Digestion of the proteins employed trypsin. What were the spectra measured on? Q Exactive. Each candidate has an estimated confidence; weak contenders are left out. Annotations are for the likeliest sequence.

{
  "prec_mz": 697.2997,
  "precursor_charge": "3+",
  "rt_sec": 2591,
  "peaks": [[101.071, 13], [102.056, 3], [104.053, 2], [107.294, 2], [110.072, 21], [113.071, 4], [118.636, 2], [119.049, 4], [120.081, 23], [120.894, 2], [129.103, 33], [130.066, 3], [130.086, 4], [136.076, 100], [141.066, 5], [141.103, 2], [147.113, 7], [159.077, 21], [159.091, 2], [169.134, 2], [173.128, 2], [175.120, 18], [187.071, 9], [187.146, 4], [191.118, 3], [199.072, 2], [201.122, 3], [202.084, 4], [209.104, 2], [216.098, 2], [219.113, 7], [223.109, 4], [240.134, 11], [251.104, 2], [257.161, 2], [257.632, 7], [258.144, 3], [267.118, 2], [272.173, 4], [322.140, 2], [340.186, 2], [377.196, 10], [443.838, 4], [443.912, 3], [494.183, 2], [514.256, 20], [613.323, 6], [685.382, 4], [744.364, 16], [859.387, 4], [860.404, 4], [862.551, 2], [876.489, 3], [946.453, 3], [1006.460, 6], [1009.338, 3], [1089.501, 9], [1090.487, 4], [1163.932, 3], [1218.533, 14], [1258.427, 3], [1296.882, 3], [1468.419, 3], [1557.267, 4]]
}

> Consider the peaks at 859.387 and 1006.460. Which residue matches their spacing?
The gap amounts to 147.073; the matching residue is phenylalanine (F) at residue mass 147.068.

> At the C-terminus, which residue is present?
That is arginine (R).

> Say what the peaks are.
y_1 +R 175.120 | y_3 +AM 377.196 | y_4 +H 514.256 | y_4(2+) 257.632 | y_5 +V 613.323 | y_6 +M 744.364 | y_7 +D 859.387 | y_8 +F 1006.460 | b_2 +DA 187.071 | y_9-64 1089.501 | y_10-64 1218.533 | a_2 159.077 | a_3 322.140 | internal SN 202.084 | internal HA 209.104 | internal YS-28 223.109 | internal EK-18 240.134 | internal YS 251.104 | internal EK 258.144 | imm. E 102.056 | imm. M 104.053 | imm. H 110.072 | imm. F 120.081 | imm. Y 136.076

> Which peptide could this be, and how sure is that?
DAYSNEKEM(+15.99)FDMVHAMR
Estimated confidence: 0.99

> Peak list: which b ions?
b2.

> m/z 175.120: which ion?
At m/z 175.120: y_1, corresponding to the last residue (R), charge 1+.

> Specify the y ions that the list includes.
y1, y3, y4, y5, y6, y7 and y8.

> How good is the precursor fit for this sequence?
m/z (calc) = 697.2974; error = +3.3 ppm.